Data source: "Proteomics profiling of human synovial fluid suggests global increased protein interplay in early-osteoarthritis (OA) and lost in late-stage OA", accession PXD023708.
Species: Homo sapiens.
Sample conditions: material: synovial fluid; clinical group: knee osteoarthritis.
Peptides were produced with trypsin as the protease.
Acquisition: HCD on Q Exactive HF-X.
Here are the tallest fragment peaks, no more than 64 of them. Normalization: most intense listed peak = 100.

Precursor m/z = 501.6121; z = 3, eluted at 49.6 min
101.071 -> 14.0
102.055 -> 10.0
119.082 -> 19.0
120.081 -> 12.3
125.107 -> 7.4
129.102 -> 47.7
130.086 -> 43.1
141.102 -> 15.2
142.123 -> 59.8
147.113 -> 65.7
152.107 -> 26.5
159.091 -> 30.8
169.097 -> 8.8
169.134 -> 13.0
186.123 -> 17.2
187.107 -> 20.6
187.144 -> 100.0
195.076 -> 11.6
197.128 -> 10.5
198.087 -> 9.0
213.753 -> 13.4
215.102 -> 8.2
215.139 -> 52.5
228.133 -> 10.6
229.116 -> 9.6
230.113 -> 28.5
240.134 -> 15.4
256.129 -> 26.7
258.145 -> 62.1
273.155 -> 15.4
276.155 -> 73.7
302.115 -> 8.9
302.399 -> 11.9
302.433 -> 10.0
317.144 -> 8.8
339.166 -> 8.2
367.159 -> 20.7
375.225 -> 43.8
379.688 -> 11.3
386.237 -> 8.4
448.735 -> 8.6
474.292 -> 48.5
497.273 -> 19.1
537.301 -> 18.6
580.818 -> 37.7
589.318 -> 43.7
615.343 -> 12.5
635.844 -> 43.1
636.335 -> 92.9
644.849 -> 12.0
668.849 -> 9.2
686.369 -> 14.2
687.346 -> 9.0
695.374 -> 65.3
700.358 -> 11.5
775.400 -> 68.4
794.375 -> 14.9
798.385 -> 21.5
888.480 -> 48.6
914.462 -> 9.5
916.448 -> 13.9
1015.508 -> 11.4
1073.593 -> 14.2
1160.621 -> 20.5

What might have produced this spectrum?
#1 LTQSK[Carbamidomethyl]IWDVVEK | fairly high

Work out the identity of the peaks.
immonium Q 101.071, immonium E 102.055, y1-H2O 129.102, y1-NH3 130.086, y1 147.113, immonium W 159.091, internal-DV-CO 187.107, a2 187.144, b2-H2O 197.128, internal-DV 215.102, b2 215.139, internal-VE 229.116, internal-TQ 230.113, y2-H2O 258.145, internal-SK[Carbamidomethyl] 273.155, y2 276.155, internal-WD 302.115, internal-TQS 317.144, y3 375.225, y6-NH3 2+ 379.688, internal-SK[Carbamidomethyl]I 386.237, y4 474.292, y8 2+ 537.301, y9 2+ 580.818, y5 589.318, b5 615.343, y10-H2O 2+ 635.844, y10-NH3 2+ 636.335, y10 2+ 644.849, y11-H2O 2+ 686.369, y11 2+ 695.374, y6 775.400, y7 888.480, y8 1073.593, y9 1160.621

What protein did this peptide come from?
Complement C3 (C3, P01024), residues 611 to 622.

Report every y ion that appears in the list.
y1, y2, y3, y4, y5, y6, y7, y8, y9, y10 and y11.